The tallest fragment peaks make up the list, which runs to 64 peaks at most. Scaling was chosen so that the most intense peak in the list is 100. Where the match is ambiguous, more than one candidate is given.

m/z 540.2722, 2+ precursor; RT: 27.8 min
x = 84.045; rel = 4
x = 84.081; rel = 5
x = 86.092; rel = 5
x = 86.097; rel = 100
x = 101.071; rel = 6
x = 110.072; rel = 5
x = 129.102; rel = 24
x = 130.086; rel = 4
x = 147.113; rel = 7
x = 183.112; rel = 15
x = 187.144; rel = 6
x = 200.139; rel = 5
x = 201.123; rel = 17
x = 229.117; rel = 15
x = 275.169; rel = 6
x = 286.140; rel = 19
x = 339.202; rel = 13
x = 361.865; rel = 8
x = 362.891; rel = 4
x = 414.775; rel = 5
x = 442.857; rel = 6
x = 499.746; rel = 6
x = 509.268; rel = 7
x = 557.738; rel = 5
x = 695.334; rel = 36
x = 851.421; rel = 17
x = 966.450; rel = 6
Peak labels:
86.097 immonium L/I
695.334 y6
129.102 y1-H2O
286.140 b3
201.123 a2
851.421 y8
229.117 b2
147.113 y1
509.268 y4
966.450 y9
275.169 y2
101.071 immonium Q
84.081 immonium K-NH3
84.045 immonium E-H2O
130.086 y1-NH3
What it could be:
#1 LN(+0.98)GVGESFQK [0.99]
PTMs: deamidation on N2
Calculated mass: 1078.5295 Da
Mass error: +0.3 ppm
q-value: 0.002
Neutral mass: 1078.530 Da
Residues whose order the peaks leave open: G5-E6, S7-F8

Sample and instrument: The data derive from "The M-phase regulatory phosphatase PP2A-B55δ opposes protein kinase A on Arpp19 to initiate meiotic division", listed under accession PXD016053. The specimen is from Xenopus laevis. Digestion enzyme: trypsin. Acquisition was done on Q Exactive Plus.